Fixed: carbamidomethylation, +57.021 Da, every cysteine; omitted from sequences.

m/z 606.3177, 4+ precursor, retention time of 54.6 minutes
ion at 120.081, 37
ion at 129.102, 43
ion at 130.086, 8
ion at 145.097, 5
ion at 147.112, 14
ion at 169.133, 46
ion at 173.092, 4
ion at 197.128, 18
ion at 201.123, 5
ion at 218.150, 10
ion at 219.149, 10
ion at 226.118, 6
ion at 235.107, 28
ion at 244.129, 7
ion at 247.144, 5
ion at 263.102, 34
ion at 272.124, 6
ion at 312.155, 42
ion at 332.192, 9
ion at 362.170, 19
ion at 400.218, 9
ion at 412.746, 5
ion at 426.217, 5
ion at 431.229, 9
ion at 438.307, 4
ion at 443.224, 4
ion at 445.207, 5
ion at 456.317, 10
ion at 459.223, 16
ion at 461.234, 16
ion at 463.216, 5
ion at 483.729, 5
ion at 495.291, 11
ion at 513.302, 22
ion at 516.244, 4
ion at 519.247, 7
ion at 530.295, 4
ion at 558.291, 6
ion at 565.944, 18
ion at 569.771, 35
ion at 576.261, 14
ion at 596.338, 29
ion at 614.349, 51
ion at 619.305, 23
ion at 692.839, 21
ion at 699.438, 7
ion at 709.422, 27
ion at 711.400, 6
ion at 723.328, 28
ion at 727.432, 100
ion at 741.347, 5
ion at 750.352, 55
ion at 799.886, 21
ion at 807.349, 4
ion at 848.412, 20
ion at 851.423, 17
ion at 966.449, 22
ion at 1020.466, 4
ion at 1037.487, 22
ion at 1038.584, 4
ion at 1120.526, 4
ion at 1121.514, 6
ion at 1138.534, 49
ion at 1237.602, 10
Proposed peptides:
#1 N(deam)GVKITLPVDFVTADKFDENAK - near certain
Calculated monoisotopic mass: 2421.2428 Da | Bonds covered: 19 of 21 | Source protein: Phosphoglycerate kinase 1 (PGK1, P00558) | Residues: 276-297 | Species: Homo sapiens
Identified fragments:
b7	727.43
y13^2	750.35
b6	614.35
y10	1138.53
int(PV-CO)	169.13
y1-H2O	129.10
int(PVD)	312.16
F immonium	120.08
y10^2	569.77
int(DF)	263.10
b6-H2O	596.34
y6	723.33
int(DF-CO)	235.11
b7-H2O	709.42
y11^2	619.31
b5	513.30
y9	1037.49
y8	966.45
y14^2	799.89
y12^2	692.84
y15^2	848.41
y6^2	362.17
y15^3	565.94
int(PV)	197.13
y7	851.42
y4	461.23
int(PVDF)	459.22
y5	576.26
y1	147.11
b5-H2O	495.29
y11	1237.60
int(KITL)	456.32
y2	218.15
int(FV-CO)	219.15
y3	332.19
b4	400.22
y1-NH3	130.09
y9^2	519.25
a7	699.44
a3	244.13
int(PVDFV)	558.29
y10-NH3	1121.51
b3	272.12
y8^2	483.73
y2-NH3	201.12
y13-H2O^2	741.35
b8^2	412.75
int(TA-CO)	145.10
int(DFVT)	463.22
int(FV)	247.14
y7^2	426.22
b10	1038.58
y4-H2O	443.22
y10-H2O	1120.53
y9-NH3	1020.47
int(TA)	173.09

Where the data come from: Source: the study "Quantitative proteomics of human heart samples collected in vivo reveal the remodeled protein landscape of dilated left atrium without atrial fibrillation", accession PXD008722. Sample origin: Homo sapiens. Experimental condition: material: right atrium biopsy; clinical group: mitral valve regurgitation; fraction: 3. The protein sample was treated with trypsin for digestion. For these measurements the instrument was Q Exactive and fragmentation was done by HCD.